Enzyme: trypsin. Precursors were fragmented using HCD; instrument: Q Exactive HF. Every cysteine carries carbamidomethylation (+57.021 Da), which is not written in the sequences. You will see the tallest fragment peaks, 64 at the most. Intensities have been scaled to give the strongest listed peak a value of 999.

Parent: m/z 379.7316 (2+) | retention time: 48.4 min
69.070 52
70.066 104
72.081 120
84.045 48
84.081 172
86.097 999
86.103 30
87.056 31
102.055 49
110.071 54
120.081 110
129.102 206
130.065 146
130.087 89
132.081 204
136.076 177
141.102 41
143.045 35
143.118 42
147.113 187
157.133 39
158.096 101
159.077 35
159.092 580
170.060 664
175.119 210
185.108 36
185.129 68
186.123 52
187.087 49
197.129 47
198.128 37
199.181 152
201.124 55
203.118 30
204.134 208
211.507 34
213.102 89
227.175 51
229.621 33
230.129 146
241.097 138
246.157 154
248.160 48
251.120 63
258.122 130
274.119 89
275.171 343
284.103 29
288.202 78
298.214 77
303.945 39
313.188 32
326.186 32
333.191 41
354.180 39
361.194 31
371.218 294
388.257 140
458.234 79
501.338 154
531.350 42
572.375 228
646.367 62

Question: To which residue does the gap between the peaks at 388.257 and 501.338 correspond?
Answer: The observed gap, 113.081, agrees with the residue mass of leucine or isoleucine (L/I), 113.084.

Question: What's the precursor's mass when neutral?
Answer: Result 757.449 Da; calc: (m/z − 1.00728) × 2.

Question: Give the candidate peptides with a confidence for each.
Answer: WALIAGK
Estimated probability: 99%

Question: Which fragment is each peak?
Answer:
mz,ion
84.081,immonium K-NH3
86.097,immonium L/I
129.102,y1-H2O
130.087,y1-NH3
147.113,y1
157.133,internal AL-CO
159.092,immonium W
185.129,internal AL
186.123,y2-H2O
199.181,internal LI-CO
204.134,y2
227.175,internal LI
230.129,a2
258.122,b2
275.171,y3
298.214,internal ALI
371.218,precursor-NH3²⁺
388.257,y4
501.338,y5
572.375,y6

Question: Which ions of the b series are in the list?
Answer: b2.